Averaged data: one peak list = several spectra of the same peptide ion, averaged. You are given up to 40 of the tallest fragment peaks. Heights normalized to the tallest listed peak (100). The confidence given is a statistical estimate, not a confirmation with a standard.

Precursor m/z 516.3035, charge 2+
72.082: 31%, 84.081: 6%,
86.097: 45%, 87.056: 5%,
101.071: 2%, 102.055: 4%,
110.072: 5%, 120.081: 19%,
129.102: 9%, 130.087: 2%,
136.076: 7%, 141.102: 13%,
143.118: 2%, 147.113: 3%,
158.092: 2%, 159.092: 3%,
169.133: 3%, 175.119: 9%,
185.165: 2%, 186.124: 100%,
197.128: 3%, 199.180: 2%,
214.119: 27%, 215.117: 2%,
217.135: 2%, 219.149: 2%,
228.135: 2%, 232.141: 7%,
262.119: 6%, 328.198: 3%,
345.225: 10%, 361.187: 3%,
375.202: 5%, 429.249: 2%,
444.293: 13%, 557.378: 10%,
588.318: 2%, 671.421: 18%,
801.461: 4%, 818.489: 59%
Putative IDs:
1. [Carbamidomethyl]-GVFNLVLGR (confidence 0.99)
PTMs: carbamidomethylation on the N-terminus; Monoisotopic mass: 1030.5924 Da; Protein: Lactaldehyde dehydrogenase (aldA, P25553); Protein's organism: Escherichia coli
Fragment annotation: 72.082 [Imm-V], 86.097 [Imm-L/I], 87.056 [a1], 120.081 [Imm-F], 158.092 [y1-NH3], 175.119 [y1], 186.124 [a2], 214.119 [b2], 228.135 [internal NL], 232.141 [y2], 262.119 [internal FN], 328.198 [y3-NH3], 345.225 [y3], 361.187 [b3], 375.202 [internal FNL], 444.293 [y4], 557.378 [y5], 588.318 [b5], 671.421 [y6], 801.461 [y7-NH3], 818.489 [y7]

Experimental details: Species sampled: Escherichia coli. The fragmentation method was HCD.